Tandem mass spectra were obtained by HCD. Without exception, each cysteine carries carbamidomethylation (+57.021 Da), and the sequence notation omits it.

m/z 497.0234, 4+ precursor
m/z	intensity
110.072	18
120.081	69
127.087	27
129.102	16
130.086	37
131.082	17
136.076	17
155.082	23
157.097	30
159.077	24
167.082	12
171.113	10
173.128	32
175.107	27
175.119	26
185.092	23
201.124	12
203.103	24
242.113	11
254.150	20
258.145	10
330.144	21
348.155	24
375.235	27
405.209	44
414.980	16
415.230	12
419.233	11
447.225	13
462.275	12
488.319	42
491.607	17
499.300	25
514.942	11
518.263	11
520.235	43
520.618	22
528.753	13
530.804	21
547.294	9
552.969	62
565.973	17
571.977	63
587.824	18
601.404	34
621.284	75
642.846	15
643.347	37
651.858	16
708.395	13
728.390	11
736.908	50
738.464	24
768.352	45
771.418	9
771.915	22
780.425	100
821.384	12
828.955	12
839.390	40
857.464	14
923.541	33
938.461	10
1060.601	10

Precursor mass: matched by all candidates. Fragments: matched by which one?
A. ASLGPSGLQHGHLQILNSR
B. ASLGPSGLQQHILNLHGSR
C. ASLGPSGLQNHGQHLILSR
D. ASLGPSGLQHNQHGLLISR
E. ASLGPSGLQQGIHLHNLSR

C

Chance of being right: 99%
Fragment ions:
  780.425 y14++
  571.977 y16+++
  552.969 y15+++
  736.908 y13++
  488.319 y4
  643.347 y11-NH3++
  601.404 y5
  923.541 y8
  173.128 internal SL-CO
  157.097 internal PS-CO
  375.235 y3
  127.087 internal GP-CO
  175.119 y1
  738.464 y6
  159.077 b2
  155.082 internal GP
  185.092 internal PS
  520.618 y14+++
  771.915 y14-NH3++
  530.804 y9++
  254.150 b3-H2O
  587.824 y10++
  110.072 Imm-H
  131.082 a2
  491.607 y13+++
  651.858 y11++
  642.846 y11-H2O++
  857.464 y16++
  708.395 y12++
  201.124 internal SL
  167.082 internal PS-H2O
  462.275 y8++
  828.955 y15++
  728.390 y13-NH3++
  242.113 internal GPS
  171.113 internal LG
  1060.601 y9
  258.145 internal SLG
  771.418 y14-H2O++